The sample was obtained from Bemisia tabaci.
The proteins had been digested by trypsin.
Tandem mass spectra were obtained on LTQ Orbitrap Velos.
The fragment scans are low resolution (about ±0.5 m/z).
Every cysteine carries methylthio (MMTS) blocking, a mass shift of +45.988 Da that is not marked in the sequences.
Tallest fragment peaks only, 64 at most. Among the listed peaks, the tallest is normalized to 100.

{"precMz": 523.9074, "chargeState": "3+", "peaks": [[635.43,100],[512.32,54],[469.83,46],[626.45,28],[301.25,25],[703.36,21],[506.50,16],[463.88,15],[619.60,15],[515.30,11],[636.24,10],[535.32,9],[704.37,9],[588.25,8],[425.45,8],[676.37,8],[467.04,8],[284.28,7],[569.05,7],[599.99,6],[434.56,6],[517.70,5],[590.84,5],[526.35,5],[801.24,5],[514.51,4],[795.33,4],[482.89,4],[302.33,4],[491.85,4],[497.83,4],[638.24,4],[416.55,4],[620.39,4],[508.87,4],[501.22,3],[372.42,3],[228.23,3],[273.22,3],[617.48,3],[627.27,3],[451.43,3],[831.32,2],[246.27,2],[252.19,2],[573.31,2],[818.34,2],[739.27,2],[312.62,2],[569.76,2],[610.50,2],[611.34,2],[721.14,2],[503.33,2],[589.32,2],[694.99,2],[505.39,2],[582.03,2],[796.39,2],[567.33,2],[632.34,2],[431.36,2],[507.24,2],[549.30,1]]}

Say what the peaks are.
273.22  a2
301.25  b2
467.04  y7²⁺
469.83  y11³⁺
491.85  b8²⁺
501.22  b4
535.32  y8²⁺
573.31  b9²⁺
588.25  y4
589.32  y4+i
599.99  y9²⁺
626.45  y10-H2O²⁺
635.43  y10²⁺
638.24  b5
703.36  y5
704.37  y5+i
739.27  b6

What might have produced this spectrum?
YHAEHTKDYYSR
Confidence: 0.99
Alternative assignments: none

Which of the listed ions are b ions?
b2, b4, b5, b6, b8 and b9.

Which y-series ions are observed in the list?
y4, y5, y7, y8, y9, y10 and y11.

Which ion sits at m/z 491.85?
m/z 491.85 is assigned as b8²⁺, that is, the first 8 residues (YHAEHTKD), charge 2+.